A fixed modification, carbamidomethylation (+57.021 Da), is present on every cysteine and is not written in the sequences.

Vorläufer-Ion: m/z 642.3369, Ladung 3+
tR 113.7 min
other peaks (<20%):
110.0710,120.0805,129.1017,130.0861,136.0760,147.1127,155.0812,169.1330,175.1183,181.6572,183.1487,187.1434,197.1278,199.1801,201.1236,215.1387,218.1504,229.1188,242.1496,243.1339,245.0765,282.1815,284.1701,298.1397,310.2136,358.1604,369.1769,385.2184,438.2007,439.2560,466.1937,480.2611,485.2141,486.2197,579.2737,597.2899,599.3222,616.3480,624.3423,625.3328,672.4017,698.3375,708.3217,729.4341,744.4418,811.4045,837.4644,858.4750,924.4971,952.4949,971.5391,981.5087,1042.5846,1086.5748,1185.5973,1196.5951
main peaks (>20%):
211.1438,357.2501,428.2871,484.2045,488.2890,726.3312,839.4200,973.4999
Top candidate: PAEADLELLDELQMPLK, near certain
Modifications: none; Precursor error: +1.3 ppm; Intensity explained: 59%; Bonds covered: 13 of 16; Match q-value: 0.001
Peaks accounted for:
726.3312  b7
357.2501  y3
973.4999  y8
484.2045  b5
488.2890  y4
211.1438  internal PL
839.4200  b8
183.1487  internal PL-28
729.4341  y6
358.1604  internal DLE
858.4750  y7
298.1397  b3
597.2899  b6
599.3222  y5-17
215.1387  internal LE-28
616.3480  y5
147.1127  y1
369.1769  b4
129.1017  y1-18
242.1496  internal LQ
229.1188  internal DL
201.1236  internal DL-28
466.1937  b5-18
486.2197  internal DELQ
245.0765  internal DE
708.3217  b7-18
698.3375  a7
579.2737  b6-18
952.4949  b9
243.1339  internal LE
130.0861  y1-17
924.4971  a9

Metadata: Sample source (organism): Mycobacterium tuberculosis H37Rv. Cultures induced with anhydrotetracycline 36 h, labelled with azidohomoalanine 12 h; newly synthesized proteins captured on alkyne click-chemistry resin, on-column trypsin digestion; label-free LC-MS/MS on Orbitrap Eclipse. The protease here was trypsin. Data acquired on Orbitrap Eclipse.